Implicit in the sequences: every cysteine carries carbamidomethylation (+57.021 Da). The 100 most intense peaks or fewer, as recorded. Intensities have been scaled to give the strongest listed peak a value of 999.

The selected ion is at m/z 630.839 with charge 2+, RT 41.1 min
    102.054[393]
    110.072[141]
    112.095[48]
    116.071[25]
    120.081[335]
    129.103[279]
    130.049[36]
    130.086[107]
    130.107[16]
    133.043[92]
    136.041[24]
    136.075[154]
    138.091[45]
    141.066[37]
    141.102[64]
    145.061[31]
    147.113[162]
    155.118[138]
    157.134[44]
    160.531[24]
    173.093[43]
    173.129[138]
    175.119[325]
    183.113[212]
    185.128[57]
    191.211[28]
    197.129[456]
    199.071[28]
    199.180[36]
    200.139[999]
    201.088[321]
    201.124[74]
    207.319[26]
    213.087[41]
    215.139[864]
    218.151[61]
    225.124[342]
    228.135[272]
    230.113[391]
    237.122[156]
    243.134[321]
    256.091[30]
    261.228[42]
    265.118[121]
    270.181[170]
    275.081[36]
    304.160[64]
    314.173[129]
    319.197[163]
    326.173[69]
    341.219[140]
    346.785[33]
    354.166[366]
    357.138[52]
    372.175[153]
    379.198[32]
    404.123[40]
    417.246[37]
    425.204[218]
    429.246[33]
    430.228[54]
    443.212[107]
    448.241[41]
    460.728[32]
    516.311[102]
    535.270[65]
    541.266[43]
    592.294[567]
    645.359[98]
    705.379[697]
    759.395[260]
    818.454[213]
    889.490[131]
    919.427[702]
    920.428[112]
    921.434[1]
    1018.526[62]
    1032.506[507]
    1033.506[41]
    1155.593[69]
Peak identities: 102.054: a1 | 129.103: y1-H2O | 130.086: y1-NH3 | 130.107: y1-H2O iso1 | 147.113: y1 | 200.139: y2-H2O | 201.124: y2-NH3 | 215.139: a2 | 218.151: y2 | 225.124: b2-H2O | 243.134: b2 | 314.173: int. LEA | 319.197: y3 | 354.166: b3-H2O | 372.175: b3 | 425.204: b4-H2O | 430.228: y4-H2O | 443.212: b4 | 448.241: y4 | 535.270: y5 | 592.294: y6 | 705.379: y7 | 818.454: y8 | 889.490: y9 | 1018.526: y10
Sequences that fit:
1. ELEAIIGSETAK 0.99
Modifications: none
Calculated mass: 1259.6609 Da
Backbone bonds with an ion: 10 of 11
From protein: V-type ATP synthase subunit E (atpE, S6A019)
Protein positions: 86-97
Likely co-fragmented peptide: NLLCNEVIER, 2+, precursor 630.33. Ions: 175.119: y1 | 228.135: b2 | 304.160: y2 | 341.219: b3 | 417.246: y3 | 516.311: y4 | 645.359: y5 | 759.395: y6 | 919.427: y7 | 1032.506: y8

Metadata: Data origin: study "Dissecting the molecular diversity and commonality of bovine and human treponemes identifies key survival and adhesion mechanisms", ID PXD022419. The sample: organism: Treponema pedis; material: cell pellet. Protein digestion was performed with trypsin. Mass spectrometer: Q Exactive.